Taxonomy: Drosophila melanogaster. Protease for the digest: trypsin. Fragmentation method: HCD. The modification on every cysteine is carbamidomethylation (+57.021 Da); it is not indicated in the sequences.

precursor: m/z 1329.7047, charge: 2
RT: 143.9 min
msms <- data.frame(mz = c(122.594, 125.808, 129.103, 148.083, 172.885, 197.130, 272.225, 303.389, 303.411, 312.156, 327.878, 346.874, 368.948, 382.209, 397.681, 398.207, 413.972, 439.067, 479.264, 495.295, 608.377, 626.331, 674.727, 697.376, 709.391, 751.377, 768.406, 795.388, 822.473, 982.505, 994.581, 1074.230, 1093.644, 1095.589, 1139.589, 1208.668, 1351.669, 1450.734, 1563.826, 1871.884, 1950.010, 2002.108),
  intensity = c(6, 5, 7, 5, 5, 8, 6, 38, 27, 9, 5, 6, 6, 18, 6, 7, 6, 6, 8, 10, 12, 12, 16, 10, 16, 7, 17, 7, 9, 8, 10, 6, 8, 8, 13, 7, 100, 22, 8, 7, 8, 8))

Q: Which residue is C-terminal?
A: Lysine [K].

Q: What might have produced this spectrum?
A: DVPVGQLLCIIVPDQGSVAAFANFK (99%)

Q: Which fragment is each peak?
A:
479.264	y4
626.331	y5
768.406	y7
1139.589	y11
1351.669	y13
1450.734	y14
1563.826	y15
1950.010	y18
312.156	b3
709.391	b7
822.473	b8
982.505	b9
1095.589	b10
1208.668	b11
129.103	y1-18
751.377	y7-17
197.130	internal-VP
382.209	internal-PVGQ
495.295	internal-PVGQL
608.377	internal-PVGQLL